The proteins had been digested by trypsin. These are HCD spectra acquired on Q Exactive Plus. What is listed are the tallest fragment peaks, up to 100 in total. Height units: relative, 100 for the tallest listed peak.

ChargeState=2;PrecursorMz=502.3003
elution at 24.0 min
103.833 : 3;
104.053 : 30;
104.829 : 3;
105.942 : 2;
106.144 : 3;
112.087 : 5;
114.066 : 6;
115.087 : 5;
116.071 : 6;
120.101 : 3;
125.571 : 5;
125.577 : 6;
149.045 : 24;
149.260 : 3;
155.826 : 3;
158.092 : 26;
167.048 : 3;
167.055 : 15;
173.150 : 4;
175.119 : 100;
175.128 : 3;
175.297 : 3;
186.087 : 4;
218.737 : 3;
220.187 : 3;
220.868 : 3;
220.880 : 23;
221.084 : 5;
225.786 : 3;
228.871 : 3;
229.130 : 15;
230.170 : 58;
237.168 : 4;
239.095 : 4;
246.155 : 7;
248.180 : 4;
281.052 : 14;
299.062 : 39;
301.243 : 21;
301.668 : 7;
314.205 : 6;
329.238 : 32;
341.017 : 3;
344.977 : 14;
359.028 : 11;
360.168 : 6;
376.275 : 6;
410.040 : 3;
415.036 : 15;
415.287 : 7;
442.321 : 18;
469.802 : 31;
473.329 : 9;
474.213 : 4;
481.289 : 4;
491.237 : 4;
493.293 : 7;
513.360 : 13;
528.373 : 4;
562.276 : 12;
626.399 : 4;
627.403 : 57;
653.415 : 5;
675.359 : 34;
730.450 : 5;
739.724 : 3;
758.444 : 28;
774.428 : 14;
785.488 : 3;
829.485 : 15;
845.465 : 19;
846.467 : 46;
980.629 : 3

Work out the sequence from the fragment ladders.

Neutral mass 1002.586 Da (precursor m/z 502.3003, 2+).

For the y series, read from the C-terminus and start from water plus a proton (19.018):
y1 175.119: +156.101 = R
y2 246.155: +71.036 = A
y4 491.237: +245.082 = a mass that would fit M + N
y5 562.276: +71.039 = A
y6 675.359: +113.083 = L/I
Interval from the last y ion to the full peptide (MH+): 328.23 = V with the terminal +229.16

In the b series, reading runs from the N-terminus and begins at a proton (1.007):
b1 329.238: +328.231 = V with the terminal +229.16
b2 442.321: +113.083 = L/I
b3 513.360: +71.039 = A
b4 627.403: +114.043 = N
b5 758.444: +131.041 = M
b6 829.485: +71.041 = A
From: last b ion; to: whole peptide (MH+ - H2O); difference: 156.10 = R

We match the spectrum to (+229.16)-VIANMAR, calculated mass 1002.585 Da. The steps do not tell L from I, so the letters chosen there are not shown by the ladders.

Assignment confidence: 0.99
Annotated peaks: 104.053 Imm-M | 112.087 Imm-R-NH3 | 158.092 y1-NH3 | 175.119 y1 | 186.087 int AN | 229.130 y2-NH3 | 230.170 tag ion | 246.155 y2 | 301.243 a1 | 329.238 b1 | 360.168 y3-NH3 | 442.321 b2 | 474.213 y4-NH3 | 491.237 y4 | 493.293 parent-H2O^2 | 513.360 b3 | 562.276 y5 | 627.403 b4 | 675.359 y6 | 730.450 a5 | 758.444 b5 | 829.485 b6